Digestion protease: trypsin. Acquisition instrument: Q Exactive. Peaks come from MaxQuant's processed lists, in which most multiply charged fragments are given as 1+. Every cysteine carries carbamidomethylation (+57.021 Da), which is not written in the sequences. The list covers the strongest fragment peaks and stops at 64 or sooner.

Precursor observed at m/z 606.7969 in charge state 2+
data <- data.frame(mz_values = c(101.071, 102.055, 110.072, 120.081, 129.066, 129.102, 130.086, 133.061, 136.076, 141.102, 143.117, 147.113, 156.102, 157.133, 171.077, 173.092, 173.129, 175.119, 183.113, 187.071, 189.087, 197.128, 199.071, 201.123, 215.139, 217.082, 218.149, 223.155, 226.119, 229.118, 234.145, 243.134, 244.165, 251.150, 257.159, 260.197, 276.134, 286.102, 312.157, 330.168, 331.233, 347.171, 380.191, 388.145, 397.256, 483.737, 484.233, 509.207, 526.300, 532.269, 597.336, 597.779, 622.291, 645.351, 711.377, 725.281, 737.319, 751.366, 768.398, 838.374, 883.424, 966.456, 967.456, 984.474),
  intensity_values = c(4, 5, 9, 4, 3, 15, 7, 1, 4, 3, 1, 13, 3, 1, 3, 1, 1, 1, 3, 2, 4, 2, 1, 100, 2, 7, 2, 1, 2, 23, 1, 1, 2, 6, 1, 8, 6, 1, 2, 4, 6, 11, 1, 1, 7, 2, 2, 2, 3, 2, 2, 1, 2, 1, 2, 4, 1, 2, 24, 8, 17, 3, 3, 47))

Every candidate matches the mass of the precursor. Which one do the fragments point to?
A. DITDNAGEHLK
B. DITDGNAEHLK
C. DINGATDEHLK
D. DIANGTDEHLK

B. Ion matches (b and y): 9 for A, 11 for B, 6 for C and 6 for D.

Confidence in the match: secure, 99%
Annotation: imm(E) at 102.055; imm(H) at 110.072; y(1)-H2O at 129.102; y(1)-NH3 at 130.086; y(1) at 147.113; TD-CO internal at 189.087; IT-H2O internal at 197.128; TD-H2O internal at 199.071; a(2) at 201.123; IT internal at 215.139; TD internal at 217.082; HL-CO internal at 223.155; b(2) at 229.118; HL internal at 251.150; y(2) at 260.197; b(3)-H2O at 312.157; b(3) at 330.168; EHL internal at 380.191; TDGN internal at 388.145; y(3) at 397.256; y(9)-H2O++ at 483.737; y(9)-NH3++ at 484.233; y(4) at 526.300; y(5) at 597.336; y(6) at 711.377; y(7)-NH3 at 751.366; y(7) at 768.398; y(8) at 883.424; y(9)-H2O at 966.456; y(9)-NH3 at 967.456; y(9) at 984.474